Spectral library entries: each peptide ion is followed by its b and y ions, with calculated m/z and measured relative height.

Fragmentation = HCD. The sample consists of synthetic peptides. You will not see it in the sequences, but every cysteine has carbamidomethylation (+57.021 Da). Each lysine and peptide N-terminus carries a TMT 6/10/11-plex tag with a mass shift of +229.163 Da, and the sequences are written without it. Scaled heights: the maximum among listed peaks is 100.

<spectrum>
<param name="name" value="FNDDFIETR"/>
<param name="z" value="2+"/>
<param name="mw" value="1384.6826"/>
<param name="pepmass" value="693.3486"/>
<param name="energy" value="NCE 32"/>
<mass_to_charge>276.167 721.335 665.362 868.404 1110.531 175.119 606.308 780.389 981.488 1009.458 377.239 1211.578 491.282 895.416 405.209 518.293</mass_to_charge>
<int>100.00 74.02 58.98 45.00 42.99 37.01 36.01 33.01 24.00 15.00 12.00 10.00 5.00 5.00 4.00 4.00</int>
<annotation>"y2" "b4" "y5" "b5" "b7" "y1" "b3" "y6" "b6" "y8" "b1" "b8" "b2" "y7" "y3" "y4"</annotation>
</spectrum>

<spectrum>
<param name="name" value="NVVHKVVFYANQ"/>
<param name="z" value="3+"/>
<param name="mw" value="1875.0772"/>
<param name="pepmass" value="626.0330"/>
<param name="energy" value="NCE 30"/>
<mass_to_charge>617.905 691.440 772.971 808.490 568.371 865.511 518.837 147.076 261.119 542.350 443.282 332.156 340.208 495.220 679.409 344.213 599.345 642.288</mass_to_charge>
<int>100.00 93.02 73.00 68.99 60.01 50.98 37.99 37.01 26.00 14.00 10.00 6.00 6.00 4.00 4.00 3.00 2.00 2.00</int>
<annotation>"b7^2" "b8^2" "b9^2" "b10^2" "b6^2" "b11^2" "b5^2" "y1" "y2" "b3" "b2" "y3" "b4^2" "y4" "b4" "b1" "y8^2" "y5"</annotation>
</spectrum>

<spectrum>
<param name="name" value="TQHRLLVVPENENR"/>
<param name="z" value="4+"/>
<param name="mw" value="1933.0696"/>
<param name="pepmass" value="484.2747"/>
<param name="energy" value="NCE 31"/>
<mass_to_charge>539.340 588.874 489.806 758.343 379.675 532.247 661.290 289.162 701.922 175.119 326.873 418.204 433.264 376.722 359.896 1077.673</mass_to_charge>
<int>100.00 62.01 39.99 35.01 27.00 25.00 16.00 7.00 5.00 4.00 4.00 4.00 4.00 3.00 2.00 2.00</int>
<annotation>"b7^2" "b8^2" "b6^2" "y6" "y6^2" "y4" "y5" "y2" "b10^2" "y1" "b6^3" "y3" "b5^2" "b4^2" "b7^3" "b7"</annotation>
</spectrum>

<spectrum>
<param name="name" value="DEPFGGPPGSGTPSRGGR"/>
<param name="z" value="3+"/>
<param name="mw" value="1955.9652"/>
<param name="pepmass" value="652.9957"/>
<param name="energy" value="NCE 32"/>
<mass_to_charge>742.374 832.404 474.240 806.895 563.292 345.197 620.313 591.802 891.934 629.348 175.119 315.178 775.382 1028.523 718.361 289.162 571.292 394.212 514.765 693.847 834.913 365.701 437.728 787.417 730.395</mass_to_charge>
<int>100.00 87.01 56.98 37.01 34.01 30.00 18.01 14.00 13.00 12.00 11.00 11.00 11.00 11.00 10.00 8.00 8.00 6.00 5.00 5.00 5.00 4.00 4.00 4.00 3.00</int>
<annotation>"y16^2" "b6" "b2" "y17^2" "y12^2" "b1" "y14^2" "y13^2" "b17^2" "y6" "y1" "y6^2" "b5" "y11" "b4" "y3" "b3" "y8^2" "y11^2" "y15^2" "b15^2" "y7^2" "y9^2" "y8" "y7"</annotation>
</spectrum>

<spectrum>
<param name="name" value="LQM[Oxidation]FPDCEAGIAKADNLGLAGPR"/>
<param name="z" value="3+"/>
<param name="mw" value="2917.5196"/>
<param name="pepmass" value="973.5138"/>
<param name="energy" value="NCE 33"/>
<mass_to_charge>797.463 343.254 471.313 968.507 971.523 706.415 765.417 826.986 983.527 1077.562 329.193 400.230 570.336 618.348 670.896 791.467 912.490 977.496</mass_to_charge>
<int>100.00 83.35 66.65 66.65 66.65 33.33 33.33 33.33 33.33 33.33 16.66 16.66 16.66 16.66 16.66 16.66 16.66 16.66</int>
<annotation>"y8" "b1" "b2" "b13^2" "y17^2" "y12^2" "b4" "y15^2" "y10" "y19^2" "y3" "y4" "y6" "b3" "y11^2" "y14^2" "y9" "b6"</annotation>
</spectrum>

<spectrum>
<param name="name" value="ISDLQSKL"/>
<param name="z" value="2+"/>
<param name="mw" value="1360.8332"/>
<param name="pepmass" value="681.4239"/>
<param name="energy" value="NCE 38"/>
<mass_to_charge>545.313 1019.593 817.534 343.254 615.877 576.392 786.456 658.397 704.450 489.360 430.286 932.561 873.488 132.102</mass_to_charge>
<int>100.00 52.98 50.98 47.00 37.01 33.01 26.00 22.00 20.00 18.01 14.00 14.00 10.00 3.00</int>
<annotation>"b3" "y7" "y5" "b1" "b7^2" "y3" "b5" "b4" "y4" "y2" "b2" "y6" "b6" "y1"</annotation>
</spectrum>

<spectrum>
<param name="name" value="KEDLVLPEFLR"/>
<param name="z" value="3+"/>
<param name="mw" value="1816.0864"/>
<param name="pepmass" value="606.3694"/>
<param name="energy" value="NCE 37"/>
<mass_to_charge>416.252 578.871 522.329 831.498 472.794 661.367 691.918 175.119 986.603 435.271 774.451 358.739 873.519 765.453 331.187 821.995 1043.650 1156.734 294.218 944.582 1101.630 1230.673 288.203 564.314 627.397</mass_to_charge>
<int>100.00 48.00 46.00 30.00 28.00 28.00 27.00 26.00 18.99 14.00 11.00 7.00 7.00 6.00 5.00 5.00 5.00 5.00 3.00 3.00 3.00 3.00 2.00 2.00 2.00</int>
<annotation>"b3^2" "b6^2" "b5^2" "b3" "b4^2" "y5" "b8^2" "y1" "y8" "y3" "y6" "b2^2" "y7" "b9^2" "y5^2" "b10^2" "b5" "b6" "b1^2" "b4" "y9" "y10" "y2" "y4" "b7^2"</annotation>
</spectrum>

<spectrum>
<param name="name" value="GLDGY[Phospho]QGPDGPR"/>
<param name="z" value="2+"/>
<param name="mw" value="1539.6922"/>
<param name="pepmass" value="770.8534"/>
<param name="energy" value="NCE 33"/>
<mass_to_charge>329.193 515.303 1212.514 1026.404 400.276 175.119 272.172 1000.434 287.192 541.273 815.354 943.412 598.294 1141.431 1269.535 572.324 1366.588 726.353</mass_to_charge>
<int>100.00 35.01 27.00 14.00 7.00 6.00 5.00 5.00 4.00 4.00 4.00 4.00 3.00 3.00 3.00 2.00 2.00 1.00</int>
<annotation>"y3" "b3" "b9" "y9" "b2" "y1" "y2" "b7" "b1" "y5" "b5" "b6" "y6" "y10" "b10" "b4" "b11" "y7"</annotation>
</spectrum>

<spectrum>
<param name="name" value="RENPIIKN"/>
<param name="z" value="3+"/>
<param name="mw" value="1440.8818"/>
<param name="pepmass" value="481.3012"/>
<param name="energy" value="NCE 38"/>
<mass_to_charge>603.403 363.708 315.182 258.161 420.250 629.357 813.540 490.319 193.639 716.487 515.314 839.494 407.273 927.582</mass_to_charge>
<int>100.00 44.43 40.75 24.69 24.69 22.22 22.22 17.29 12.35 11.11 9.88 9.88 7.41 6.17</int>
<annotation>"y3" "b4^2" "b3^2" "b2^2" "b5^2" "b3" "y5" "y2" "b1^2" "y4" "b2" "b5" "y5^2" "y6"</annotation>
</spectrum>

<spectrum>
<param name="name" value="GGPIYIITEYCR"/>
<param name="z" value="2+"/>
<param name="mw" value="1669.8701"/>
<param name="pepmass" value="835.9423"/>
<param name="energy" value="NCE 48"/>
<mass_to_charge>554.350 344.213 717.413 175.119 287.192 441.266 498.213 335.150 830.497 627.255 728.303 841.387 943.581 954.471 1117.535</mass_to_charge>
<int>100.00 77.98 75.00 54.98 45.00 24.00 18.01 14.00 13.00 4.00 4.00 3.00 2.00 2.00 1.00</int>
<annotation>"b4" "b2" "b5" "y1" "b1" "b3" "y3" "y2" "b6" "y4" "y5" "y6" "b7" "y7" "y8"</annotation>
</spectrum>

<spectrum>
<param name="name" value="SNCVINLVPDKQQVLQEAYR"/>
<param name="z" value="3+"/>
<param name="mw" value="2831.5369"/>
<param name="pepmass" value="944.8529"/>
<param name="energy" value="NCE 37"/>
<mass_to_charge>746.428 852.468 690.344 917.471 591.276 1030.555 803.428 175.119 409.219 1129.624 779.405 1703.928 317.202 666.321 431.245 878.473 538.262 1006.532 978.043 1134.590 1491.848 849.984 902.002 914.014 958.544 1341.703 338.182 1027.577 1015.565 1072.107 1084.119 1212.670 1329.720</mass_to_charge>
<int>100.00 96.00 95.02 93.99 71.00 58.01 56.01 37.99 35.01 33.01 22.00 20.00 18.99 15.00 14.00 13.00 12.00 11.00 10.00 10.00 9.00 8.00 8.00 8.00 8.00 8.00 7.00 7.00 6.00 6.00 4.00 4.00 4.00</int>
<annotation>"y10^2" "y12^2" "b4" "b6" "b3" "b7" "b5" "y1" "y3" "b8" "y6" "y12" "b1" "y5" "b2" "y7" "y4" "y8" "b13^2" "y9" "y10" "b11^2" "y13^2" "b12^2" "y14^2" "b10" "y2" "b14^2" "y15^2" "y16^2" "b15^2" "b17^2" "b19^2"</annotation>
</spectrum>

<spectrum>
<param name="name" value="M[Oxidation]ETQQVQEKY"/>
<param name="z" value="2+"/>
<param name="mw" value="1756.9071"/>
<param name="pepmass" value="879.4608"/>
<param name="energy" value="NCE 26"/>
<mass_to_charge>788.924 539.339 796.440 895.509 1252.673 506.248 668.382 962.481 377.206 863.413 1381.716 1023.567 1219.583 735.354 1151.626 1090.540 607.296</mass_to_charge>
<int>100.00 49.00 45.00 25.00 24.00 23.00 23.00 21.00 20.00 20.00 20.00 17.00 16.00 15.00 15.00 10.00 9.00</int>
<annotation>"b9^2" "y2" "y4" "y5" "y8" "b2" "y3" "b6" "b1" "b5" "y9" "y6" "b8" "b4" "y7" "b7" "b3"</annotation>
</spectrum>

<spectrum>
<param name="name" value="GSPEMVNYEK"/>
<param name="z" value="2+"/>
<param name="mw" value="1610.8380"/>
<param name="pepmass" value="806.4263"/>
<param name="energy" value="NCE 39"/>
<mass_to_charge>376.276 374.224 600.319 731.360 782.425 287.192 505.318 830.428 944.471 668.382 881.493 1238.629 1012.534 1236.577 1107.534 1141.576</mass_to_charge>
<int>100.00 72.02 64.99 58.01 48.00 41.99 34.01 32.01 31.01 29.00 18.99 16.00 15.00 13.00 9.00 4.00</int>
<annotation>"y1" "b2" "b4" "b5" "y4" "b1" "y2" "b6" "b7" "y3" "y5" "y8" "y6" "b9" "b8" "y7"</annotation>
</spectrum>

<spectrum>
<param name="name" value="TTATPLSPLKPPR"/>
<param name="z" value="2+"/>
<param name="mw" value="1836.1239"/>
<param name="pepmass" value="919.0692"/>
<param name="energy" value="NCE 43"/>
<mass_to_charge>432.266 503.303 331.218 1233.788 369.224 604.350 936.619 175.119 901.519 1023.651 1506.921 814.487 734.961 1334.836 726.482 1136.735</mass_to_charge>
<int>100.00 100.00 96.00 85.99 85.01 85.01 40.99 37.99 28.00 23.00 18.99 13.00 11.00 11.00 10.00 9.00</int>
<annotation>"b2" "b3" "b1" "y9" "y3" "b4" "y6" "y1" "b7" "y7" "y12" "b6" "b10^2" "y10" "y4" "y8"</annotation>
</spectrum>